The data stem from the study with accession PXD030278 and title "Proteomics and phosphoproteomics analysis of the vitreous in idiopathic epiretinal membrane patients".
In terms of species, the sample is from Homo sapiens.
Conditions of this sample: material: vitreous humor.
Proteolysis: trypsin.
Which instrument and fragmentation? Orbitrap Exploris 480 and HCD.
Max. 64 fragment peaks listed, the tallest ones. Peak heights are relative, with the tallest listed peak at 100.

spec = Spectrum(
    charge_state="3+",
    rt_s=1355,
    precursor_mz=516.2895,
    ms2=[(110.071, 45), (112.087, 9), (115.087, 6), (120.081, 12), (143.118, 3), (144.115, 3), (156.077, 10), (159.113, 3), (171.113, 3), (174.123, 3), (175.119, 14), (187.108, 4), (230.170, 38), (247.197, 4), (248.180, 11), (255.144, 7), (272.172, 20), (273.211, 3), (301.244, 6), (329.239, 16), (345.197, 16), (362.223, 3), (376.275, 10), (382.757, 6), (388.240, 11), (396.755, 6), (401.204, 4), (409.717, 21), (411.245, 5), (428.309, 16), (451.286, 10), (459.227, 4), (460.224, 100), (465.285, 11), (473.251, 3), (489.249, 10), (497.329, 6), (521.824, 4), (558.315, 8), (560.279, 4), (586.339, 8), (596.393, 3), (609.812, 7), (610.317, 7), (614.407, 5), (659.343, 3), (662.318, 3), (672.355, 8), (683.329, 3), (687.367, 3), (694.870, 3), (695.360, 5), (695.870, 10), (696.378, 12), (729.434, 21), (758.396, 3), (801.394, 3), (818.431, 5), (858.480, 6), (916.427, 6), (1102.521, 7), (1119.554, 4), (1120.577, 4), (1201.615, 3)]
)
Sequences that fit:
1. (+229.16)-VVSVDENFRPR | 99%
PTMs: a TMT 6/10/11-plex tag on the N-terminus
Chemical formula: C65[13C]4H112N19[15N]O20
Cleavages seen: 7 of 10
Protein match: Pregnancy zone protein (PZP, P20742)
Residues: 147-157
Protein's organism: Homo sapiens
Measured neutral mass: 1545.847 Da
Annotated peaks:
112.087 R-NH3 immonium
120.081 F immonium
175.119 y1
230.170 cleaved tag
255.144 y2-NH3
272.172 y2
301.244 a1
329.239 b1
345.197 y5^2+
401.204 y6-NH3^2+
409.717 y6^2+
411.245 y3-NH3
428.309 b2
497.329 b3-H2O
558.315 y4-NH3
560.279 y9^2+
596.393 b4-H2O
609.812 y10^2+
610.317 y10^2+ M+1
614.407 b4
672.355 y5-NH3
729.434 b5
801.394 y6-NH3
818.431 y6
858.480 b6
916.427 y7-NH3
1102.521 y9-NH3
1119.554 y9